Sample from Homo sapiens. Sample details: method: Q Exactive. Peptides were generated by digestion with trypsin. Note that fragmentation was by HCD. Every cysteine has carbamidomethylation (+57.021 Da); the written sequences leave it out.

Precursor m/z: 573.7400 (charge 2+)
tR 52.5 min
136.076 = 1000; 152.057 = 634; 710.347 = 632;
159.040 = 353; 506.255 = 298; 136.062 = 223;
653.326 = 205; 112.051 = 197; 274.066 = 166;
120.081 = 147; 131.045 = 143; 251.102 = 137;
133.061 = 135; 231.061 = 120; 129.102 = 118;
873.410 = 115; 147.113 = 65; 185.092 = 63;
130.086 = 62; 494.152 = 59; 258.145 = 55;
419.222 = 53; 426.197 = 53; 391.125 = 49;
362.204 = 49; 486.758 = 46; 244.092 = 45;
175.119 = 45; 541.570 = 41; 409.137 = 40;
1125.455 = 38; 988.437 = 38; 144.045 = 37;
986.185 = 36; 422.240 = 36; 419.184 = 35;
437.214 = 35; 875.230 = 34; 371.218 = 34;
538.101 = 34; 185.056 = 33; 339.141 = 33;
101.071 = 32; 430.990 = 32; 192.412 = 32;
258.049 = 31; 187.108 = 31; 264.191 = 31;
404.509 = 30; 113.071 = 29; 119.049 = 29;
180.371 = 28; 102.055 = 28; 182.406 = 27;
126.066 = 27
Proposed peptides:
1) [Carbamyl]-DDYGFSGSQK 99%
Modified residues: carbamylation on the N-terminus
Molecular formula: C48H67N13O20
Intensity explained: 59%
Backbone bonds with an ion: 8 of 9
Protein: Serine/threonine-protein kinase WNK1 (WNK1, Q9H4A3)
Location: 1213-1222
Precursor neutral mass: 1145.465 Da
Ions assigned: 101.071 is immonium Q | 120.081 is immonium F | 129.102 is y1-H2O | 130.086 is y1-NH3 | 131.045 is a1 | 136.076 is immonium Y | 147.113 is y1 | 159.040 is b1 | 258.145 is y2-NH3 | 274.066 is b2 | 362.204 is y3 | 409.137 is a3 | 419.222 is y4 | 494.152 is b4 | 506.255 is y5 | 653.326 is y6 | 710.347 is y7 | 873.410 is y8 | 988.437 is y9